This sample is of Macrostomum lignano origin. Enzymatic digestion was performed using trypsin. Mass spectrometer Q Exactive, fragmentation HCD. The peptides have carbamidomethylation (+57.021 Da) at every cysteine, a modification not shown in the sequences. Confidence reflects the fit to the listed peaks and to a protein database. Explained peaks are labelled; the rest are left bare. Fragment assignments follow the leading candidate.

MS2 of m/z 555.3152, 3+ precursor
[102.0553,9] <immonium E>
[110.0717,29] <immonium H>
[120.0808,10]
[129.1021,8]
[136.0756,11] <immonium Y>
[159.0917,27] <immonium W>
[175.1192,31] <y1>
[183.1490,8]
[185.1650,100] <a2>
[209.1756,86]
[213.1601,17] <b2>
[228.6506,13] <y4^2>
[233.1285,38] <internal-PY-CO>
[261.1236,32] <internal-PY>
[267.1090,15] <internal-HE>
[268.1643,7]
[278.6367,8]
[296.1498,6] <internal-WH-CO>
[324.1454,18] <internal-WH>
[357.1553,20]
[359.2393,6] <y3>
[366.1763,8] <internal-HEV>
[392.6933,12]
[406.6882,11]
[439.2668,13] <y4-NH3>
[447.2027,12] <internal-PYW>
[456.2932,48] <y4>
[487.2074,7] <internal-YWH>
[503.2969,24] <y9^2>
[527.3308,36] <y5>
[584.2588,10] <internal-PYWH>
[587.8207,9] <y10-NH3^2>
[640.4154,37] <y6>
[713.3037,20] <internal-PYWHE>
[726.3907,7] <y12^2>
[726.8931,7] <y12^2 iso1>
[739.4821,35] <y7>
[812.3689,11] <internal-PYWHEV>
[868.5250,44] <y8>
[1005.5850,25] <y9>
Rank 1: VLPYWHEVIAPAIR [firm, 99%]
Modified residues: none | Molecular formula: C81H122N20O18 | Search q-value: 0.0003